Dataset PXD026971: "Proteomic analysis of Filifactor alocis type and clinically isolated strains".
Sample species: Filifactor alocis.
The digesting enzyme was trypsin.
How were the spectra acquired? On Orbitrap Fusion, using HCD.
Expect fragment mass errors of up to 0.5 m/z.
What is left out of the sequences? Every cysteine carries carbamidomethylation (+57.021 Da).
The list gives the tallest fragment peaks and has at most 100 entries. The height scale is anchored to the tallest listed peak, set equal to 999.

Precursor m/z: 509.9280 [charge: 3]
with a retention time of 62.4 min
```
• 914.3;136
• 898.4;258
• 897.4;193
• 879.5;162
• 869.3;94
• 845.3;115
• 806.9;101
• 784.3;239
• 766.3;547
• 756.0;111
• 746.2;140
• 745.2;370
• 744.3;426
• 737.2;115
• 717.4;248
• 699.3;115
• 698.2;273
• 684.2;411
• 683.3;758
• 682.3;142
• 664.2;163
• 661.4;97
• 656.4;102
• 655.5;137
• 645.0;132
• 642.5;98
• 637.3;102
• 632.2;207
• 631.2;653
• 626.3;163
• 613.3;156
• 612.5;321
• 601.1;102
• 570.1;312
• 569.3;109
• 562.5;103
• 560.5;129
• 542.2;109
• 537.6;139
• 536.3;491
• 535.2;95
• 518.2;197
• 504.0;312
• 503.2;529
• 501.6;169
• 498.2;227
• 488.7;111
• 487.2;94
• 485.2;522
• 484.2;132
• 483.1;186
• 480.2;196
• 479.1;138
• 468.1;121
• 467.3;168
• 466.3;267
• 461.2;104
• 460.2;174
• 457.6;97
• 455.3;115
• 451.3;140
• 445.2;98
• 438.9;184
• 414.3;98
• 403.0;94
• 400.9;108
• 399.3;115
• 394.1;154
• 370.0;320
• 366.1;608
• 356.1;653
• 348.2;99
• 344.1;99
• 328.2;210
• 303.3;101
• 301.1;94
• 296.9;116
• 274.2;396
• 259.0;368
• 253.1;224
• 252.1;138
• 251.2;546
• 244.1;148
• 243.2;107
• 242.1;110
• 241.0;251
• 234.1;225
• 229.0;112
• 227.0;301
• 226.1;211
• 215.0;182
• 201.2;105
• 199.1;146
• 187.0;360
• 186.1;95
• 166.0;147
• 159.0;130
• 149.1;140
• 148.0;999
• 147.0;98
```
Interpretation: LHDLGFTLKPEEE
Match confidence: 99%
Mods: none
Elemental formula: C69H106N16O23
Calculated monoisotopic mass: 1526.7617 Da
Matched intensity: 31%
Bond coverage: 10 of 12
Taxon: Filifactor alocis
Precursor neutral mass: 1526.762 Da
Interpreted peaks: 148.0 (y1), 251.2 (b2), 366.1 (b3), 479.1 (b4), 503.2 (y4), 518.2 (b5-H2O), 536.3 (b5), 626.3 (b11 2+), 631.2 (y5), 632.2 (y5 iso1), 683.3 (b6), 684.2 (b6 iso1), 744.3 (y6), 784.3 (b7), 845.3 (y7), 897.4 (b8)